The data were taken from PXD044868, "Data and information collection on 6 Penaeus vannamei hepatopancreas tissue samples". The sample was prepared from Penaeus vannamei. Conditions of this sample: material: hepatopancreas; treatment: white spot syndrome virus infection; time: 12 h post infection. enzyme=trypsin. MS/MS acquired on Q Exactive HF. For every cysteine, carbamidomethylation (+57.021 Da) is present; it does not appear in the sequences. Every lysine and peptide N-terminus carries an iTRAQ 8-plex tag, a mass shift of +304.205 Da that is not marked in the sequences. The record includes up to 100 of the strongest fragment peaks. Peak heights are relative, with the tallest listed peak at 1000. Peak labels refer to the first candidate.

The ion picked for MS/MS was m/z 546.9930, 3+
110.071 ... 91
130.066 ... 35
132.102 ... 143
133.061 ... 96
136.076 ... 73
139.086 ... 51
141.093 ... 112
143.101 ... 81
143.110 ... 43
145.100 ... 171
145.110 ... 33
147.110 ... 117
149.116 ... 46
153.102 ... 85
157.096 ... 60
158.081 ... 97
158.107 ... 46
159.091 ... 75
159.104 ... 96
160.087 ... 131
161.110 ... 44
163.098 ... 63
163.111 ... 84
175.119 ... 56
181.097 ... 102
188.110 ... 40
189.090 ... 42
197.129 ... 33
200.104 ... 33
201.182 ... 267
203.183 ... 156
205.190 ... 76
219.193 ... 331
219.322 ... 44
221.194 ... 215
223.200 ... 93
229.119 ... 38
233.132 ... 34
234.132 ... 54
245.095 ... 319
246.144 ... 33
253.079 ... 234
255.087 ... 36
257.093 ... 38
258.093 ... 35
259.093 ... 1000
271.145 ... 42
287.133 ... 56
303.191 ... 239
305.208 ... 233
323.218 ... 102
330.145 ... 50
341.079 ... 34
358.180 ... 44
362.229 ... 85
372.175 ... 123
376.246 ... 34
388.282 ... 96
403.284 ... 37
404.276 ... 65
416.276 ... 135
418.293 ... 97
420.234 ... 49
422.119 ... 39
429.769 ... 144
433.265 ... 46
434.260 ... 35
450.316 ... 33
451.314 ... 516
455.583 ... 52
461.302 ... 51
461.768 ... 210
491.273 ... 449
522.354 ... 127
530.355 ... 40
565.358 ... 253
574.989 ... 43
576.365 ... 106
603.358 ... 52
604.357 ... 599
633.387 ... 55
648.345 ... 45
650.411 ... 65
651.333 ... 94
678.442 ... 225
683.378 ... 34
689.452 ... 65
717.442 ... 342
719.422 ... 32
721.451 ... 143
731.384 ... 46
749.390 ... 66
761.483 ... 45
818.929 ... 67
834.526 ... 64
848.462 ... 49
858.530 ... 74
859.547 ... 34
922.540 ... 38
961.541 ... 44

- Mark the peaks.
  [(451.314, "y1"), (565.358, "y2"), (678.442, "y3"), (922.540, "y5"), (461.768, "y5++"), (362.229, "b1"), (491.273, "b2"), (604.357, "b3"), (717.442, "b4"), (761.483, "y4-CH4SO"), (858.530, "y5-CH4SO"), (429.769, "y5-CH4SO++"), (576.365, "a3"), (358.180, "internal-LPM(ox)")]

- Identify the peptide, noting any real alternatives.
  GELLPM(ox)INK
Confidence: almost certain, 99%

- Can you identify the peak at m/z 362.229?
  mz=362.229; ion=b1; description=the first residue (G), charge 1+

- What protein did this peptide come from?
  thioredoxin-disulfide reductase (NADPH) (C7M84_005499, A0A3R7N326), residues 98 to 106.

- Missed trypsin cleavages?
  None were missed.

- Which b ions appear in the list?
  b1, b2, b3 and b4.